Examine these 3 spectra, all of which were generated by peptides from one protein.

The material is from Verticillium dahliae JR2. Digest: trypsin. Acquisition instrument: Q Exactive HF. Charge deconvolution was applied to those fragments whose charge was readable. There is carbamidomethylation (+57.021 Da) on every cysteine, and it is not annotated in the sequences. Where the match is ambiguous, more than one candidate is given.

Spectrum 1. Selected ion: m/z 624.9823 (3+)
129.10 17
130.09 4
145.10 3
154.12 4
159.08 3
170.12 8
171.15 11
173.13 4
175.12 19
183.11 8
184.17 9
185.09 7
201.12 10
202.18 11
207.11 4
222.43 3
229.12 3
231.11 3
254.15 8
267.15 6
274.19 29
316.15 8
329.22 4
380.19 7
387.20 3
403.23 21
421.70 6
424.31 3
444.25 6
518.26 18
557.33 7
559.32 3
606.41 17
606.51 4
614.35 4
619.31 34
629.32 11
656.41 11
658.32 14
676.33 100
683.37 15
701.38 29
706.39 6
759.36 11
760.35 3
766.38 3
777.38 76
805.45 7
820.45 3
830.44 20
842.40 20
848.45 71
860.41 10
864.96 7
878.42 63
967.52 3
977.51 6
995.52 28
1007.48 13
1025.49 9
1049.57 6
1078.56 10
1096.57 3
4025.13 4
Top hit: KSLDLGSFFTTGTDEVR
Match confidence: 99%
Alternative assignments: none found
Ion assignments:
129.10 17 ?
130.09 4 ?
145.10 3 ?
154.12 4 ?
159.08 3 internal TG
170.12 8 ?
171.15 11 ?
173.13 4 internal SL-28
175.12 19 y1
183.11 8 internal SL-18
184.17 9 ?
185.09 7 ?
201.12 10 internal SL
202.18 11 ?
207.11 4 ?
222.43 3 ?
229.12 3 internal LD
231.11 3 ?
254.15 8 ?
267.15 6 ?
274.19 29 y2
316.15 8 internal SLD
329.22 4 b3
380.19 7 y7-18^2+
387.20 3 ?
403.23 21 y3
421.70 6 ?
424.31 3 ?
444.25 6 b4
518.26 18 y4
557.33 7 b5
559.32 3 ?
606.41 17 ?
606.51 4 ?
614.35 4 b6
619.31 34 y5
629.32 11 ?
656.41 11 ?
658.32 14 y6-18
676.33 100 y6
683.37 15 b7-18
701.38 29 b7
706.39 6 ?
759.36 11 y7-18
760.35 3 y7-17
766.38 3 ?
777.38 76 y7
805.45 7 ?
820.45 3 a8
830.44 20 b8-18
842.40 20 ?
848.45 71 b8
860.41 10 y8-18
864.96 7 ?
878.42 63 y8
967.52 3 ?
977.51 6 b9-18
995.52 28 b9
1007.48 13 y9-18
1025.49 9 y9
1049.57 6 ?
1078.56 10 b10-18
1096.57 3 b10
4025.13 4 ?

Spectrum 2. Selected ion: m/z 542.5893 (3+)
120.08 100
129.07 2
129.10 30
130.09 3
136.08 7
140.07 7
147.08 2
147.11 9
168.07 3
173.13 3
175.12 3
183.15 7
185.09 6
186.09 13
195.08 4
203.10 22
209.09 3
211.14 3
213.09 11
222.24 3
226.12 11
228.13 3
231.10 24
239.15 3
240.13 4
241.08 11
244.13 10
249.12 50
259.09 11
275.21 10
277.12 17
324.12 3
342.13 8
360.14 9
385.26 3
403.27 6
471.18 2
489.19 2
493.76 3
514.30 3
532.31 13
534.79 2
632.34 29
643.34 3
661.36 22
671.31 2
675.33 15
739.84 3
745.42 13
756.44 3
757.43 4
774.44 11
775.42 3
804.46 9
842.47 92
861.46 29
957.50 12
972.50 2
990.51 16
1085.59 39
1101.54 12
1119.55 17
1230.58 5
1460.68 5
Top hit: FETEEESLEEQKK
Match confidence: 99%
Alternative assignments: none found
Ion assignments:
120.08 100 imm(F)
129.07 2 ?
129.10 30 y1-18
130.09 3 y1-17
136.08 7 ?
140.07 7 ?
147.08 2 ?
147.11 9 y1
168.07 3 ?
173.13 3 ?
175.12 3 ?
183.15 7 ?
185.09 6 ?
186.09 13 ?
195.08 4 ?
203.10 22 internal ET-28
209.09 3 ?
211.14 3 ?
213.09 11 internal ET-18
222.24 3 ?
226.12 11 ?
228.13 3 ?
231.10 24 internal ET
239.15 3 ?
240.13 4 ?
241.08 11 internal EE-18
244.13 10 ?
249.12 50 a2
259.09 11 internal EE
275.21 10 y2
277.12 17 b2
324.12 3 ?
342.13 8 internal ETE-18
360.14 9 internal ETE
385.26 3 y3-18
403.27 6 y3
471.18 2 ?
489.19 2 ?
493.76 3 ?
514.30 3 y4-18
532.31 13 y4
534.79 2 ?
632.34 29 ?
643.34 3 y5-18
661.36 22 y5
671.31 2 ?
675.33 15 y11^2+
739.84 3 y12^2+
745.42 13 ?
756.44 3 ?
757.43 4 ?
774.44 11 y6
775.42 3 ?
804.46 9 ?
842.47 92 ?
861.46 29 y7
957.50 12 ?
972.50 2 y8-18
990.51 16 y8
1085.59 39 ?
1101.54 12 y9-18
1119.55 17 y9
1230.58 5 y10-18
1460.68 5 y12-18

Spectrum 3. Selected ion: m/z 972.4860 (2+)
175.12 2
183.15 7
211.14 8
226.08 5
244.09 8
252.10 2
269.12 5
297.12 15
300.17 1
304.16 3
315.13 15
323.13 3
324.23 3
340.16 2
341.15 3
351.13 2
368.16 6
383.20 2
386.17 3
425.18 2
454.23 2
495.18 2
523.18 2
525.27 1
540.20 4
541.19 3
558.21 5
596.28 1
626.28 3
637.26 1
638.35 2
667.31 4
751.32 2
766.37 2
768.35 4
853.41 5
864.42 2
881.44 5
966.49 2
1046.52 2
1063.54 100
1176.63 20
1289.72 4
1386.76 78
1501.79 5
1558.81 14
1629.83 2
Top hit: ENAAGDPIIPISVAYEER
Match confidence: 99%
Alternative assignments: none found
Ion assignments:
175.12 2 y1
183.15 7 internal PI-28
211.14 8 internal PI
226.08 5 b2-18
244.09 8 b2
252.10 2 ?
269.12 5 ?
297.12 15 b3-18
300.17 1 ?
304.16 3 y2
315.13 15 b3
323.13 3 ?
324.23 3 internal PII
340.16 2 ?
341.15 3 internal AGDP
351.13 2 ?
368.16 6 b4-18
383.20 2 ?
386.17 3 b4
425.18 2 b5-18
454.23 2 ?
495.18 2 ?
523.18 2 ?
525.27 1 ?
540.20 4 b6-18
541.19 3 b6-17
558.21 5 b6
596.28 1 ?
626.28 3 ?
637.26 1 b7-18
638.35 2 ?
667.31 4 y5
751.32 2 b8-17
766.37 2 y6
768.35 4 b8
853.41 5 y7
864.42 2 b9-17
881.44 5 b9
966.49 2 y8
1046.52 2 y9-17
1063.54 100 y9
1176.63 20 y10
1289.72 4 y11
1386.76 78 y12
1501.79 5 y13
1558.81 14 y14
1629.83 2 ?

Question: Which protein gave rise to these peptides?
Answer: Obg-like ATPase 1 (BJF96_g7614, A0A2J8BWH0).

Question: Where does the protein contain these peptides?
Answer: ENAAGDPIIPISVAYEER (254-271), FETEEESLEEQKK (275-287), KSLDLGSFFTTGTDEVR (303-319).

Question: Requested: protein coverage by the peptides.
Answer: covered=48; length=394 residues; coverage=12%